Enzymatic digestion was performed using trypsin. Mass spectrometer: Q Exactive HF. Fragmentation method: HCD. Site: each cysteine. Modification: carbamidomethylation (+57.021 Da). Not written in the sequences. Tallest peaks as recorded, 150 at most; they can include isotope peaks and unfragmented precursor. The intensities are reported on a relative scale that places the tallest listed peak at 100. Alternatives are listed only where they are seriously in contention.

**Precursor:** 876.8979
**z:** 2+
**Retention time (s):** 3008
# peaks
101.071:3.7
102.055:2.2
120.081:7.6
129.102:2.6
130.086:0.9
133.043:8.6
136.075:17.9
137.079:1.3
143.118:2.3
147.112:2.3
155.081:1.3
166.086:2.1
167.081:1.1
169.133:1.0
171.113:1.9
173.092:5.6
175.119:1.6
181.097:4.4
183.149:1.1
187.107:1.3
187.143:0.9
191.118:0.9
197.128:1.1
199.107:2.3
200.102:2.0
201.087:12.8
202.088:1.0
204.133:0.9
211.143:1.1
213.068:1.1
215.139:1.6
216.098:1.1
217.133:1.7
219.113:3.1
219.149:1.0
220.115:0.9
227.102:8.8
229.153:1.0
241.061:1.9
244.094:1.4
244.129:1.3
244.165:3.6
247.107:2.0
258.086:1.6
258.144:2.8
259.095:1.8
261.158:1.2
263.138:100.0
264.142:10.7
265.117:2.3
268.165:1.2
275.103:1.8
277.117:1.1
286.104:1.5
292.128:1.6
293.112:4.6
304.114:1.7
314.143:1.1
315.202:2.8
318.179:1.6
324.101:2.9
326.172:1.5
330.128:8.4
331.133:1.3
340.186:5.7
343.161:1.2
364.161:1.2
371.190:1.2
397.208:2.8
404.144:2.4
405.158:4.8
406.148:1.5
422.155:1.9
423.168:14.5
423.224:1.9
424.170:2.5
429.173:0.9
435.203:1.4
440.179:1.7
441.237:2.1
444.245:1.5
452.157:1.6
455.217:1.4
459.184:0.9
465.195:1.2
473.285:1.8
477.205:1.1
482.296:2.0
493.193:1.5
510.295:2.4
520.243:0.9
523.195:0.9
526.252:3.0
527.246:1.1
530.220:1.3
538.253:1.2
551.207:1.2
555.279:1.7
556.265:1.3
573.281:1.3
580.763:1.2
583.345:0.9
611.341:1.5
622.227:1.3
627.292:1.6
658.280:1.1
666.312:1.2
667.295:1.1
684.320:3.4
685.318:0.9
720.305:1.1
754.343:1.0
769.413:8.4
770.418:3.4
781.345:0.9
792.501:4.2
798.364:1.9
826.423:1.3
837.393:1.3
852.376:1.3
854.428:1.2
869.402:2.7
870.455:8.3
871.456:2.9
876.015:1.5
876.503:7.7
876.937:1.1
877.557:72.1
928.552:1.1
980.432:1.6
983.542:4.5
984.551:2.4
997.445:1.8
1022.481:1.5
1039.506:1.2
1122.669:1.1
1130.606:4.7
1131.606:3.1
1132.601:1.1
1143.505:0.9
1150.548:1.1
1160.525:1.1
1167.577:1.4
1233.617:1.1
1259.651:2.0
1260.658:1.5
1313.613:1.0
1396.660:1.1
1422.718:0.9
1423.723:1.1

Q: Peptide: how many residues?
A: The peptide is 15 residues long.

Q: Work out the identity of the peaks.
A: 166.086 is y1+ +F, 263.138 is y2+ +P, 423.168 is y3+ +C, 171.113 is b2+ +GL, 268.165 is b3+ +P, 397.208 is b4+ +E, 510.295 is b5+ +L, 611.341 is b6+ +T, 854.428 is b8+ +NE, 1039.506 is b10+ +NA, 1167.577 is b11+ +Q, 405.158 is y3-H2O+, 837.393 is b8-NH3+, 1022.481 is b10-NH3+, 1150.548 is b11-NH3+, 1313.613 is b12-NH3+, 143.118 is a2+, 482.296 is a5+, 583.345 is a6+, 183.149 is LP-CO internal, 187.143 is LT-CO internal, 197.128 is LT-H2O internal, 199.107 is PE-CO internal, 200.102 is AQ internal, 211.143 is LP internal, 215.139 is LT internal, 216.098 is TN internal, 227.102 is PE internal, 244.094 is NE internal, 292.128 is QY internal, 324.101 is YC internal, 340.186 is LPE internal, 429.173 is NENA internal, 441.237 is PELT internal, 452.157 is QYC internal, 459.184 is TNEN internal, 523.195 is AQYC internal, 555.279 is PELTN internal, 684.320 is PELTNE internal, 101.071 is immonium Q, 102.055 is immonium E, 120.081 is immonium F, 133.043 is immonium C(cam), 136.075 is immonium Y, 137.079 is immonium Y isotope, 264.142 is y2+ isotope, 424.170 is y3+ isotope, 685.318 is PELTNE internal isotope

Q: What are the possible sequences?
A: GLPELTNENAQYCPF, probability 0.99

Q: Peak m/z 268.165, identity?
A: Ion b3+ is the peak at m/z 268.165: the first 3 residues (GLP), charge 1+.

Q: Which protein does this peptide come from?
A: Glycogen debranching enzyme (AGL, P35573), residues 1499 to 1513.

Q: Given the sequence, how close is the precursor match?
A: Against the calculated m/z of 876.8985, the error is -0.7 ppm.

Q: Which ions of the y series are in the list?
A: y1, y2 and y3.